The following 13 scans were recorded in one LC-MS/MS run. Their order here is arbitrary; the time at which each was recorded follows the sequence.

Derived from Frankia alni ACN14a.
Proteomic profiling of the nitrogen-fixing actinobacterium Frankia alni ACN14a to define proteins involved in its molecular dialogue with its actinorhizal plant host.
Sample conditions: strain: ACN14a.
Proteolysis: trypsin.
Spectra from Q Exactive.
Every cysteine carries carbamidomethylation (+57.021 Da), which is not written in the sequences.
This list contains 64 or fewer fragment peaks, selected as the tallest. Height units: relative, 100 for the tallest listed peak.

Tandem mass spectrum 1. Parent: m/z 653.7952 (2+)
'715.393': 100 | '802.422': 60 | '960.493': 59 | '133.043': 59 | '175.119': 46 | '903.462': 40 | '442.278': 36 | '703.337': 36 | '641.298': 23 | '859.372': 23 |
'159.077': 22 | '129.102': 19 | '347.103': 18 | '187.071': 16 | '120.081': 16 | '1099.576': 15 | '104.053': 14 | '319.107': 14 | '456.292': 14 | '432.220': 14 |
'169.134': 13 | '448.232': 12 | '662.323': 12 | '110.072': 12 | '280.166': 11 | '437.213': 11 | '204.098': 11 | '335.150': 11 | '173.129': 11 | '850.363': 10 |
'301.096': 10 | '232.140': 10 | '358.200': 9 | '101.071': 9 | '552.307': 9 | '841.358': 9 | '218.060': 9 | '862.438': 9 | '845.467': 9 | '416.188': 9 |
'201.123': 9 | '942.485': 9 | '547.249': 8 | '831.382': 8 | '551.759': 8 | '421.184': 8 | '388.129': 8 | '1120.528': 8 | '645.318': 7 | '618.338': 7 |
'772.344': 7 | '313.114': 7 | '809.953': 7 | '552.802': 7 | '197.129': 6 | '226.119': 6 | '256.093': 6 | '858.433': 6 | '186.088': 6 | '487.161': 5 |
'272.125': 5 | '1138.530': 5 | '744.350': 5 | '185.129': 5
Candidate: DACGTSPGLLCR
Chance of being right: 99%
Peaks accounted for: imm(C(cam)) at 133.043, a2 at 159.077, y1 at 175.119, b2 at 187.071, int. CG at 218.060, a3 at 319.107, y2 at 335.150, b3 at 347.103, y6^2 at 358.200, y3 at 448.232, b5-H2O at 487.161, y10-H2O^2 at 551.759, y5 at 618.338, y6 at 715.393, y7 at 802.422, b9-H2O at 841.358, y8 at 903.462, y9-H2O at 942.485, y9 at 960.493, y10 at 1120.528
Elution time: 33.6 minutes

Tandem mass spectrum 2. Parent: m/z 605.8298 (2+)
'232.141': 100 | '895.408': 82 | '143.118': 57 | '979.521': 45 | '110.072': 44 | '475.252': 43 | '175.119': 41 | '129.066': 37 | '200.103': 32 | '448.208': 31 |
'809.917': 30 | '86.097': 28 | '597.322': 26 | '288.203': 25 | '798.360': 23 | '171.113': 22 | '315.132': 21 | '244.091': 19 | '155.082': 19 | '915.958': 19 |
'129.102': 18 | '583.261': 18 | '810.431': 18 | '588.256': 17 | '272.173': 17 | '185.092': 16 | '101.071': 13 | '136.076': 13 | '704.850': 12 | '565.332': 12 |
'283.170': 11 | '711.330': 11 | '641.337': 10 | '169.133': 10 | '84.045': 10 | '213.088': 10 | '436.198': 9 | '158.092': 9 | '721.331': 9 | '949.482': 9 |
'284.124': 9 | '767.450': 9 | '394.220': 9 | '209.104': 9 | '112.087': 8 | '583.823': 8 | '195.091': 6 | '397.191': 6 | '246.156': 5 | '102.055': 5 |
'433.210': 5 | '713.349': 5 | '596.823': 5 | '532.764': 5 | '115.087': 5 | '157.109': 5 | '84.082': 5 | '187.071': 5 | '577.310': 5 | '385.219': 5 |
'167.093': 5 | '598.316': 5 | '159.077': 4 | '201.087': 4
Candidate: RVELPATPDGR
Chance of being right: 99%
Peaks accounted for: imm(E-H2O) at 84.045, imm(L/I) at 86.097, imm(E) at 102.055, imm(R-NH3) at 112.087, y1-H2O at 157.109, y1-NH3 at 158.092, y1 at 175.119, y2 at 232.141, b3 at 385.219, p-H2O^2 at 596.823, p-NH3^2 at 597.322, b9 at 979.521
Elution time: 25.6 minutes

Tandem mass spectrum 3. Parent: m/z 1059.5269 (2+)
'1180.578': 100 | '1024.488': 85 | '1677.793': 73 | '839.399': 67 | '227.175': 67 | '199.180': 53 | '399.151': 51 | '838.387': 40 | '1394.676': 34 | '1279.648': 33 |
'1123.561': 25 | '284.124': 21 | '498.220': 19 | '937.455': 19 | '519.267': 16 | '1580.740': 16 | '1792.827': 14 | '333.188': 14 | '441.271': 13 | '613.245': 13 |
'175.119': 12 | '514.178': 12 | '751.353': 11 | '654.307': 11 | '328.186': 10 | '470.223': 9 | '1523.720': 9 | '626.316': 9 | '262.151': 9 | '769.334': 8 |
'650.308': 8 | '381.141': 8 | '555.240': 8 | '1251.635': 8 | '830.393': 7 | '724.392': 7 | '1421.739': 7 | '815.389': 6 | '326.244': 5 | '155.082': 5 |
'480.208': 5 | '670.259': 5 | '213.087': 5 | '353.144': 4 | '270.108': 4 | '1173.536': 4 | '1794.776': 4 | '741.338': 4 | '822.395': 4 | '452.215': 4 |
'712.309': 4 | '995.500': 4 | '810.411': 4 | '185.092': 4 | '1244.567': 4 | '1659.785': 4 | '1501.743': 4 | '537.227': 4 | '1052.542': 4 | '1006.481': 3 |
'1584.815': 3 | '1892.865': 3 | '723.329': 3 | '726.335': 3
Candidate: LLVDPGEDVGVSVSTMWASR
Chance of being right: 99%
Peaks accounted for: int. PG at 155.082, y1 at 175.119, int. DP-CO at 185.092, a2 at 199.180, int. DP at 213.087, b2 at 227.175, y2 at 262.151, int. DPG at 270.108, int. PGE at 284.124, b3 at 326.244, int. LVD at 328.186, y3 at 333.188, int. DPGE at 399.151, b4 at 441.271, int. PGEDV at 498.220, y4 at 519.267, int. PGEDVG at 555.240, y5 at 650.308, b7 at 724.392, y6 at 751.353, y16-H2O^2 at 830.393, y7 at 838.387, y8 at 937.455, b10 at 995.500, y9-H2O at 1006.481, y9 at 1024.488, y10 at 1123.561, y11 at 1180.578, y12 at 1279.648, y13 at 1394.676, y14 at 1523.720, y15 at 1580.740, y16-H2O at 1659.785, y16 at 1677.793, y17 at 1792.827
Elution time: 57.5 minutes

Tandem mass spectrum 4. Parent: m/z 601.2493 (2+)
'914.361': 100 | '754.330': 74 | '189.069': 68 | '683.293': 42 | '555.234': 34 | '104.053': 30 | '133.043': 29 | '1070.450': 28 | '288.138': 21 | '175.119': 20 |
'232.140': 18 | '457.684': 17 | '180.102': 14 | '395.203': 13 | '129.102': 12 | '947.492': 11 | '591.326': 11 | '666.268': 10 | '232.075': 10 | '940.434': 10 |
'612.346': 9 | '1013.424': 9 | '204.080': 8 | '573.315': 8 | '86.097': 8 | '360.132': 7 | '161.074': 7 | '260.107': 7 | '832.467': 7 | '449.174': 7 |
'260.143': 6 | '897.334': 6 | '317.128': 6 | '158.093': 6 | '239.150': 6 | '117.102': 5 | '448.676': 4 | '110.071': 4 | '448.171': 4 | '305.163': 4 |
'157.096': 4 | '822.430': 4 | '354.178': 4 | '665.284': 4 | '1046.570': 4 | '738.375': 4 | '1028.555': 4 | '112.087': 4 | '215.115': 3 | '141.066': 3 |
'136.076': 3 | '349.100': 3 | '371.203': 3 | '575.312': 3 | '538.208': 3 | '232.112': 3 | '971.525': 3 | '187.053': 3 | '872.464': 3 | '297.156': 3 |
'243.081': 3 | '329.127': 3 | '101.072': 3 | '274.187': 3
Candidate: MGVCAQCYGR
Chance of being right: 99%
Peaks accounted for: imm(Q) at 101.072, imm(M) at 104.053, imm(R-NH3) at 112.087, int. GV-CO at 129.102, imm(C(cam)) at 133.043, imm(Y) at 136.076, int. GV at 157.096, y1-NH3 at 158.093, a2 at 161.074, y1 at 175.119, b2 at 189.069, int. CA-CO at 204.080, y2-NH3 at 215.115, int. CA at 232.075, int. VC-CO at 232.112, y2 at 232.140, int. VC at 260.107, a3 at 260.143, b3 at 288.138, int. GVC at 317.128, int. CAQ at 360.132, y3 at 395.203, b4 at 448.171, y7-NH3^2 at 449.174, y7^2 at 457.684, y4-NH3 at 538.208, y4 at 555.234, y5-NH3 at 666.268, y5 at 683.293, y6 at 754.330, y7-NH3 at 897.334, y7 at 914.361, y8 at 1013.424, y9 at 1070.450
Apparently also in the isolation window: VRDLQPYVGR [z=2] - b3 at 371.203, y5 at 591.326, b5 at 612.346, y7 at 832.467, b7 at 872.464, y8 at 947.492, b8 at 971.525, b9 at 1028.555
Elution time: 24.5 minutes

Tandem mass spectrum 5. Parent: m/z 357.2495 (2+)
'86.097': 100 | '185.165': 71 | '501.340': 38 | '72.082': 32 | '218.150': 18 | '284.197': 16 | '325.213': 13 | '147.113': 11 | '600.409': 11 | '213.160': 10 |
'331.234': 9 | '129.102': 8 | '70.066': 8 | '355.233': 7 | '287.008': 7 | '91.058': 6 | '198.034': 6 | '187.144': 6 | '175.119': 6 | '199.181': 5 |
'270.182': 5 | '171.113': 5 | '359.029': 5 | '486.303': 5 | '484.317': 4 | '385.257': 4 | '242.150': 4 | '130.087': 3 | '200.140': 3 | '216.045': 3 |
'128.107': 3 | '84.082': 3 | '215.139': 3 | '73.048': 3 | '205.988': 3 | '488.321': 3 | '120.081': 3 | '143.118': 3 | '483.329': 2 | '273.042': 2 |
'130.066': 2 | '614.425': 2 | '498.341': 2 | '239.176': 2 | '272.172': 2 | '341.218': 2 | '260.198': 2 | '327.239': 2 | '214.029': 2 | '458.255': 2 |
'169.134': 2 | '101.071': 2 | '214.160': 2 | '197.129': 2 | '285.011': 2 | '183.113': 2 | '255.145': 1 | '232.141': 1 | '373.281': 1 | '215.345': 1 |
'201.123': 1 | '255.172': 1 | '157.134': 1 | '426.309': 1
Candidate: LVGLLAK
Chance of being right: 99%
Peaks accounted for: imm(V) at 72.082, imm(K-NH3) at 84.082, imm(L/I) at 86.097, y1-H2O at 129.102, y1-NH3 at 130.087, int. GL-CO at 143.118, y1 at 147.113, int. GL at 171.113, a2 at 185.165, y2-H2O at 200.140, y2-NH3 at 201.123, b2 at 213.160, y2 at 218.150, b3 at 270.182, int. GLL at 284.197, y3 at 331.234, int. GLLA at 355.233, y4-H2O at 426.309, y5-NH3 at 484.317, y5 at 501.340, y6 at 600.409
Elution time: 37.4 minutes

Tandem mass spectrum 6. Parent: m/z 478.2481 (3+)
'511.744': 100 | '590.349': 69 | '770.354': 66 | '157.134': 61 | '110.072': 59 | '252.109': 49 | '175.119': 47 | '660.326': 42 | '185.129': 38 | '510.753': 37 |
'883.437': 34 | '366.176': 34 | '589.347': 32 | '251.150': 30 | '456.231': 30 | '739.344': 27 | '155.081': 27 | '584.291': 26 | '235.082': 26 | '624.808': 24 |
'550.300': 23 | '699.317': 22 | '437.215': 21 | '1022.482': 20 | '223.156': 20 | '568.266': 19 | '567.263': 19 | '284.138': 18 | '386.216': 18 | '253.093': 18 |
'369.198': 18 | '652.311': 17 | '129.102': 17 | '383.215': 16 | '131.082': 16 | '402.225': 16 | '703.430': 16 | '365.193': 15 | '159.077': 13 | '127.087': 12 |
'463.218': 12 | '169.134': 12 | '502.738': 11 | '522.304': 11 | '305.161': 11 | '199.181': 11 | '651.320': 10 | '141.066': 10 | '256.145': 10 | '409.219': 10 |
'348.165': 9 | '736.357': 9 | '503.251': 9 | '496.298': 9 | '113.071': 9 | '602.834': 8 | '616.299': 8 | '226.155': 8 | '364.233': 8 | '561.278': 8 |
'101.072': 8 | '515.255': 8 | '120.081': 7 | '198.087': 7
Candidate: LALDHLADQSGHR
Chance of being right: 99%
Peaks accounted for: imm(Q) at 101.072, imm(H) at 110.072, a2 at 157.134, y1 at 175.119, b2 at 185.129, int. HL-CO at 223.156, int. HL at 251.150, int. DH at 253.093, y5-NH3^2 at 284.138, int. LDH at 366.176, y3 at 369.198, int. ALDH at 437.215, y4 at 456.231, y9^2 at 510.753, a5 at 522.304, b5 at 550.300, b11^2 at 561.278, y5-NH3 at 567.263, y10^2 at 568.266, y5 at 584.291, y11-NH3^2 at 616.299, y11^2 at 624.808, y12-H2O^2 at 651.320, y12^2 at 660.326, y6 at 699.317, y7 at 770.354, y8 at 883.437
Apparently also in the isolation window: GTGPVPWSHEPNR [z=3] - b2 at 159.077, y3 at 386.216, y4 at 515.255, y6 at 739.344, y8 at 1022.482
Elution time: 26.2 minutes

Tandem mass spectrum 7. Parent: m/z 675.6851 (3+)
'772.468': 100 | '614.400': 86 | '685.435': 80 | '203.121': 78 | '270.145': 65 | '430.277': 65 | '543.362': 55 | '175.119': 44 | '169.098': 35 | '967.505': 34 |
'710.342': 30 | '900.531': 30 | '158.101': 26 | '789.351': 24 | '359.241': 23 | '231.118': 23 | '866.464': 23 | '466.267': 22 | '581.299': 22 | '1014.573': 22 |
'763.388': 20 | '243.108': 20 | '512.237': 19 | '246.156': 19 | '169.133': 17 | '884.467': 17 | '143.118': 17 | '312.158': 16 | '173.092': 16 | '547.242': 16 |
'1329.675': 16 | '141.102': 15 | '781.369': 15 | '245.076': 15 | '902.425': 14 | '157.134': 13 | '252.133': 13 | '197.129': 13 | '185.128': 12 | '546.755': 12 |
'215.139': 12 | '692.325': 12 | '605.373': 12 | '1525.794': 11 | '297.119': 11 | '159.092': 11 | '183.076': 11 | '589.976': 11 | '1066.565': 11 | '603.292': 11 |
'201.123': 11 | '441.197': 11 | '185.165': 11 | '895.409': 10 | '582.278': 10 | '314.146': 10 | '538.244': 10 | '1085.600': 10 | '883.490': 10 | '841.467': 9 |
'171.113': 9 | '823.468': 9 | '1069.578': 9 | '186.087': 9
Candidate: MVPATPVDEANQSAALALAR
Chance of being right: 99%
Peaks accounted for: int. PA-CO at 141.102, int. AL-CO at 157.134, int. PA at 169.098, int. VP-CO at 169.133, int. AT at 173.092, y1 at 175.119, int. AL at 185.128, int. AN at 186.087, int. VP at 197.129, a2 at 203.121, b2 at 231.118, int. NQ at 243.108, int. DE at 245.076, y2 at 246.156, int. PAT-H2O at 252.133, int. PAT at 270.145, int. PVD at 312.158, int. ANQ at 314.146, y3 at 359.241, y4 at 430.277, int. PVDE at 441.197, int. PATPV at 466.267, int. PVDEA at 512.237, y5 at 543.362, y6 at 614.400, y7 at 685.435, y8 at 772.468, y9-NH3 at 883.490, y9 at 900.531, y10 at 1014.573, y11 at 1085.600, y13 at 1329.675, y15 at 1525.794
Elution time: 50.9 minutes

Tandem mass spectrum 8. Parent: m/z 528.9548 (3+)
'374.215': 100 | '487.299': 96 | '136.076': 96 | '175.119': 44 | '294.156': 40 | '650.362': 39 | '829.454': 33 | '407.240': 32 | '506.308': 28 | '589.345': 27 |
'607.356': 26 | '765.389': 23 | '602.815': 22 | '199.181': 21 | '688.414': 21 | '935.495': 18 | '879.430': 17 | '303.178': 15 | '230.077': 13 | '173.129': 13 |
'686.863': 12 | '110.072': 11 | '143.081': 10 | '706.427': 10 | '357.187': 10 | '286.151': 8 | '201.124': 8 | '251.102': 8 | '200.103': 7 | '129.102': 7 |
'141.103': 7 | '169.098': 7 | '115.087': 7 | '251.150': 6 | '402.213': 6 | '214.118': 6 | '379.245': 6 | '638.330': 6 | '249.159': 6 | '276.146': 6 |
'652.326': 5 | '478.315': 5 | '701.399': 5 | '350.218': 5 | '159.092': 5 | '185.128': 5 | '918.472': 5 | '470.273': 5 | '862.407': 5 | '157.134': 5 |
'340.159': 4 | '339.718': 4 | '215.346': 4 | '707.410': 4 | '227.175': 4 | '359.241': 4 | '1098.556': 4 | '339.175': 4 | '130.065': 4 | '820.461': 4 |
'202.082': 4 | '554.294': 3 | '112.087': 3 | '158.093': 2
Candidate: GVHIVTVNDYLAQR
Chance of being right: 99%
Peaks accounted for: imm(H) at 110.072, imm(R-NH3) at 112.087, a2 at 129.102, imm(Y) at 136.076, int. LA-CO at 157.134, y1-NH3 at 158.093, int. VT-CO at 173.129, y1 at 175.119, int. LA at 185.128, int. AQ at 200.103, int. VT at 201.124, int. ND-CO at 202.082, int. VN at 214.118, int. ND at 230.077, int. HI at 251.150, b3-H2O at 276.146, y2-NH3 at 286.151, b3 at 294.156, y2 at 303.178, int. VHI at 350.218, y3-NH3 at 357.187, y3 at 374.215, a4 at 379.245, b4 at 407.240, y4-NH3 at 470.273, a5 at 478.315, y4 at 487.299, b5 at 506.308, b6-H2O at 589.345, b6 at 607.356, y5 at 650.362, b7-H2O at 688.414, b7 at 706.427, y6 at 765.389, b8 at 820.461, y7-NH3 at 862.407, y7 at 879.430, b9-NH3 at 918.472, b9 at 935.495, b10 at 1098.556
Elution time: 42.5 minutes

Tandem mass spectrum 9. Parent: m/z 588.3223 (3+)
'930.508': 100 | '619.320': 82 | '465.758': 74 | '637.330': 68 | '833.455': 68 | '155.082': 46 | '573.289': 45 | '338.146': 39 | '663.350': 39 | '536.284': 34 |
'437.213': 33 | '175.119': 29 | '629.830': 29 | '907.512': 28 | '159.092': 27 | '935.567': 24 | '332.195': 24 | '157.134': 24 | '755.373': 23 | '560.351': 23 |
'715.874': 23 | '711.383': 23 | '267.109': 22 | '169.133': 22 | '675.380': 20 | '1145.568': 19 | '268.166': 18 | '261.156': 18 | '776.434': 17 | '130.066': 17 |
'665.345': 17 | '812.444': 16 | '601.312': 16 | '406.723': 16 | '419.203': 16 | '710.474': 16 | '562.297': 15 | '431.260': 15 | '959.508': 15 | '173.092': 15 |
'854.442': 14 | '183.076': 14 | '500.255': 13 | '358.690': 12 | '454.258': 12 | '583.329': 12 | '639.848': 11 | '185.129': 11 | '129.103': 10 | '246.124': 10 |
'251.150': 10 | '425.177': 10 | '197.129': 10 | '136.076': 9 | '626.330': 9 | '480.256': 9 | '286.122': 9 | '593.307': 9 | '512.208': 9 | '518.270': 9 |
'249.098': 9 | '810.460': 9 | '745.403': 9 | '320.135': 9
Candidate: EHAVVTPVPGLTMVAGGK
Chance of being right: 99%
Peaks accounted for: y1-H2O at 129.103, int. PG at 155.082, int. PV-CO at 169.133, int. PV at 197.129, b2-H2O at 249.098, y3 at 261.156, b2 at 267.109, int. PGL at 268.166, b3-H2O at 320.135, y4 at 332.195, b3 at 338.146, b7-H2O^2 at 358.690, b4-H2O at 419.203, y5 at 431.260, b4 at 437.213, b9^2 at 465.758, int. PGLTM at 500.255, b5-H2O at 518.270, b5 at 536.284, y6 at 562.297, b6-H2O at 619.320, b6 at 637.330, y7 at 663.350, y8 at 776.434, b8 at 833.455, b9 at 930.508
Apparently also in the isolation window: HLFDLEVPVQATHVR [z=3] - y1 at 175.119, b2 at 251.150, y5 at 583.329, b5 at 626.330, b6 at 755.373, y7 at 810.460, b7 at 854.442, y8 at 907.512
Elution time: 45.8 minutes

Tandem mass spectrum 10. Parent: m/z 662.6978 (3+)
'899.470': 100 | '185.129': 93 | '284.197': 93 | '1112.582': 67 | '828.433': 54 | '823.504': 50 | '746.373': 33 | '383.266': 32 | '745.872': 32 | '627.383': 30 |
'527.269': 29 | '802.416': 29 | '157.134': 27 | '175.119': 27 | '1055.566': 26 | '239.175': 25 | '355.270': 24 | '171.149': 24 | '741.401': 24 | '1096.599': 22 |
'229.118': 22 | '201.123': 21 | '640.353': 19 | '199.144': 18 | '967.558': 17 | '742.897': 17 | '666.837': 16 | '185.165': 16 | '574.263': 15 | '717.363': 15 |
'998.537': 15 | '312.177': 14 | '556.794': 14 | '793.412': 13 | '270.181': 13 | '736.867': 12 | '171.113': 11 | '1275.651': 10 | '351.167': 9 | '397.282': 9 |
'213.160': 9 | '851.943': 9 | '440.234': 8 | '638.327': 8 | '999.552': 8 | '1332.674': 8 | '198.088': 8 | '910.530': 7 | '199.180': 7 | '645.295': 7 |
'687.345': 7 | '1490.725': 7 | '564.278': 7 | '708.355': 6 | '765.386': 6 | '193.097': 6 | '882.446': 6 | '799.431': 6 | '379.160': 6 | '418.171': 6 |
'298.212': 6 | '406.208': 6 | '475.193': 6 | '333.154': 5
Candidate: LAVVIGTGYGGVASTLSQHR
Chance of being right: 99%
Peaks accounted for: a2 at 157.134, int. AV at 171.113, int. VV-CO at 171.149, y1 at 175.119, b2 at 185.129, int. VI-CO at 185.165, int. VV at 199.144, int. LS at 201.123, int. VI at 213.160, int. AVV at 270.181, b3 at 284.197, y2 at 312.177, a4 at 355.270, int. GTGY at 379.160, b4 at 383.266, y7-NH3^2 at 406.208, y3 at 440.234, y4 at 527.269, y11^2 at 556.794, y12^2 at 638.327, y5 at 640.353, y13^2 at 666.837, y14-H2O^2 at 708.355, y14^2 at 717.363, y15-H2O^2 at 736.867, y6 at 741.401, y15^2 at 745.872, y15^2 13C at 746.373, y16-H2O^2 at 793.412, y16^2 at 802.416, y7 at 828.433, y17^2 at 851.943, y8-NH3 at 882.446, y8 at 899.470, y9 at 998.537, y10 at 1055.566, y11 at 1112.582, y12 at 1275.651, y13 at 1332.674, y15 at 1490.725
Apparently also in the isolation window: VEEGSPVPELLR [z=2] - b2 at 229.118, y5 at 627.383, y7 at 823.504, y9 at 967.558, y10 at 1096.599
Elution time: 48.0 minutes

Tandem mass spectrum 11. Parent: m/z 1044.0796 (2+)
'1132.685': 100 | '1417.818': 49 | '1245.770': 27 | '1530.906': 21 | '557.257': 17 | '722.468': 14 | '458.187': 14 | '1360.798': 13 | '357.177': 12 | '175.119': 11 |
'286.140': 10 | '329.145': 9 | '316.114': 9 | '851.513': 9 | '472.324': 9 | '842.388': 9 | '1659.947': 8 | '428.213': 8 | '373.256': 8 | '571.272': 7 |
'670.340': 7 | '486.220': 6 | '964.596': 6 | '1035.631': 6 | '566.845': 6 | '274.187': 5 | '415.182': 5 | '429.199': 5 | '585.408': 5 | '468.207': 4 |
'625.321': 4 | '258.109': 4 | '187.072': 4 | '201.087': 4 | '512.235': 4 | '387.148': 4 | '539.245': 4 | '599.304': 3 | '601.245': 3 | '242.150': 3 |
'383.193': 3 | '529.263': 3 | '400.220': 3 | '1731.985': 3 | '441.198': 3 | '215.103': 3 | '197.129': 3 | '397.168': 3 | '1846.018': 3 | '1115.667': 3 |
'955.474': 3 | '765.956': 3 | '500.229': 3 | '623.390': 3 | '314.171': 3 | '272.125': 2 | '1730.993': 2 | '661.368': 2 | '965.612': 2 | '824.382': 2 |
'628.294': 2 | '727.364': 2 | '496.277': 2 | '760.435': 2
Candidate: AAVDAELGDLPALEHIVVVR
Chance of being right: 99%
Peaks accounted for: y1 at 175.119, int. DA at 187.072, int. AE at 201.087, int. VD at 215.103, b3 at 242.150, y2 at 274.187, int. AVD at 286.140, int. AEL at 314.171, int. DAE at 316.114, b4 at 357.177, y3 at 373.256, int. GDLP at 383.193, a5 at 400.220, int. VDAE at 415.182, b5 at 428.213, int. DAEL at 429.199, y4 at 472.324, a6 at 529.263, b6-H2O at 539.245, b6 at 557.257, y10^2 at 566.845, y5 at 585.408, y11^2 at 623.390, int. PALEHI at 661.368, b7 at 670.340, y6 at 722.468, b8 at 727.364, y14^2 at 765.956, b9-H2O at 824.382, b9 at 842.388, y7 at 851.513, b10 at 955.474, y8 at 964.596, y9 at 1035.631, y10-NH3 at 1115.667, y10 at 1132.685, y11 at 1245.770, y12 at 1360.798, y13 at 1417.818, y14 at 1530.906, y15 at 1659.947, y16 at 1730.993, y16 13C at 1731.985, y17 at 1846.018
Elution time: 56.6 minutes

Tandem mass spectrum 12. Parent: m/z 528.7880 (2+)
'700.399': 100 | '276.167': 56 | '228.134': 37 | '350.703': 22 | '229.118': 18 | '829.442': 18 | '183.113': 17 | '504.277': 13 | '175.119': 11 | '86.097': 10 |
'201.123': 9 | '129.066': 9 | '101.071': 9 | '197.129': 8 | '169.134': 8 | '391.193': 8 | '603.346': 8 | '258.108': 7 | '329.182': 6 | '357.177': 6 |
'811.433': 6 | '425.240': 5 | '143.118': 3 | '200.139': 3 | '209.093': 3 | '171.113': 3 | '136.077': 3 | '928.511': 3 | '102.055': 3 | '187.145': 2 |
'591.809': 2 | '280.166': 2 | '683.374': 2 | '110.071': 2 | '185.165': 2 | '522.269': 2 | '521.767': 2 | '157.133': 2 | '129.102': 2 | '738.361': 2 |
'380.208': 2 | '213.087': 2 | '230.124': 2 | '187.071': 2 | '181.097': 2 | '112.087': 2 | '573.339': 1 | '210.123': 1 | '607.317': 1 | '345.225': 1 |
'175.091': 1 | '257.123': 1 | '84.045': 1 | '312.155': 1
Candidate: GAVEPVLDTR
Chance of being right: 99%
Peaks accounted for: imm(E-H2O) at 84.045, imm(L/I) at 86.097, a2 at 101.071, imm(E) at 102.055, imm(R-NH3) at 112.087, b2 at 129.066, int. AV-CO at 143.118, int. PV-CO at 169.134, int. AV at 171.113, y1 at 175.119, int. PV at 197.129, a3 at 200.139, int. VE-CO at 201.123, b3-H2O at 210.123, b3 at 228.134, int. VE at 229.118, y2 at 276.167, a4 at 329.182, y6^2 at 350.703, b4 at 357.177, y3 at 391.193, int. VEPV at 425.240, y4 at 504.277, y5 at 603.346, y6-NH3 at 683.374, y6 at 700.399, y7-H2O at 811.433, y7 at 829.442, y8 at 928.511
Elution time: 31.2 minutes

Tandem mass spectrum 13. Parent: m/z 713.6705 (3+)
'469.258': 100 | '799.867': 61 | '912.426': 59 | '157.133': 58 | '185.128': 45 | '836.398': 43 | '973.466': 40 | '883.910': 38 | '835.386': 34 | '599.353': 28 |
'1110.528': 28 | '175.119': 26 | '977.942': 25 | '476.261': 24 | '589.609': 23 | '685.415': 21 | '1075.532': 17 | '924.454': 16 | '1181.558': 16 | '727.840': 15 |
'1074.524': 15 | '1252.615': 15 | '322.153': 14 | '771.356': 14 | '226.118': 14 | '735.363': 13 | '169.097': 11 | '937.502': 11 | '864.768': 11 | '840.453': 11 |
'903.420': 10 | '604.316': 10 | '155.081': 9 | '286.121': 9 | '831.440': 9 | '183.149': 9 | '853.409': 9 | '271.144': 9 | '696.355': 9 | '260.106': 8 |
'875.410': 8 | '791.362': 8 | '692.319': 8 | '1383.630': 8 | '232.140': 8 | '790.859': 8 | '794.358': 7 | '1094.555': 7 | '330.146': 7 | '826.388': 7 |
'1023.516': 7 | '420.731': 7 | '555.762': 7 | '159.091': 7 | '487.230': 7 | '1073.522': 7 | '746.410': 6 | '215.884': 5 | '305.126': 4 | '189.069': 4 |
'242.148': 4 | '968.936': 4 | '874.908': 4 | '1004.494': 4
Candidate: ALMGPAGSAMAAHHTMQPFGR
Chance of being right: 99%
Peaks accounted for: int. GP at 155.081, a2 at 157.133, int. PA at 169.097, y1 at 175.119, b2 at 185.128, int. MG at 189.069, int. QP at 226.118, y2 at 232.140, int. MQ at 260.106, int. MGP at 286.121, y4 at 476.261, y8^2 at 487.230, y9^2 at 555.762, y5 at 604.316, y12^2 at 692.319, y13^2 at 727.840, y6 at 735.363, y14^2 at 771.356, y15-H2O^2 at 790.859, y15-NH3^2 at 791.362, y15^2 at 799.867, y16-H2O^2 at 826.388, y16^2 at 835.386, y7 at 836.398, y17-H2O^2 at 874.908, y17-NH3^2 at 875.410, y17^2 at 883.910, y18-H2O^2 at 903.420, y18^2 at 912.426, y19-H2O^2 at 968.936, y8 at 973.466, y19^2 at 977.942, y9 at 1110.528, y10 at 1181.558, y11 at 1252.615, y12 at 1383.630
Elution time: 36.8 minutes